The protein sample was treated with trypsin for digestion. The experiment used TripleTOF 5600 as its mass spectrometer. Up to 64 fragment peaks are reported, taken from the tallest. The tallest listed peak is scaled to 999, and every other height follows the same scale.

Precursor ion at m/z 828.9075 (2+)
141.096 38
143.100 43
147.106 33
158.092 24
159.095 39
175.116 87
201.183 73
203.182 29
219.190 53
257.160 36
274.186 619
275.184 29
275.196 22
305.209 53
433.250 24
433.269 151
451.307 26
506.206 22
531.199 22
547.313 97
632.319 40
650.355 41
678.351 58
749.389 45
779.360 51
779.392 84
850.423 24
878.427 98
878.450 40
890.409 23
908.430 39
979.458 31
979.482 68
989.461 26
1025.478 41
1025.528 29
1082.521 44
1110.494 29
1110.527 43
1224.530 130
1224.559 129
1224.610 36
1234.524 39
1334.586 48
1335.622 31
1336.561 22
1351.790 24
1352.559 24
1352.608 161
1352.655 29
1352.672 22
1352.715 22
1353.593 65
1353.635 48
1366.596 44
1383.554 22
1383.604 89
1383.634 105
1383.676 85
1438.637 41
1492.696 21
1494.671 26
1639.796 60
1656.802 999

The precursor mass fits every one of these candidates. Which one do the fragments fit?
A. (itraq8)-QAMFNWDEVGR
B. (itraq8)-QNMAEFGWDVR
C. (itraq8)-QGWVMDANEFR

B, (itraq8)-QNMAEFGWDVR.

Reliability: confident
Interpreted peaks: 1656.802 is p+, 274.186 is y(2)+, 433.269 is b(1)+, 1224.559 is y(10)+, 1383.634 is b(9)+, 878.427 is b(5)+, 547.313 is b(2)+, 175.116 is y(1)+, 779.392 is y(6)+, 678.351 is b(3)+, 305.209 is intact tag, 749.389 is b(4)+, 1082.521 is b(7)+, 1366.596 is b(9)-NH3+, 650.355 is a(3)+, 632.319 is y(5)+, 159.095 is immonium W, 908.430 is y(7)+, 257.160 is y(2)-NH3+, 979.458 is y(8)+, 1110.494 is y(9)+, 158.092 is y(1)-NH3+, 890.409 is y(7)-H2O+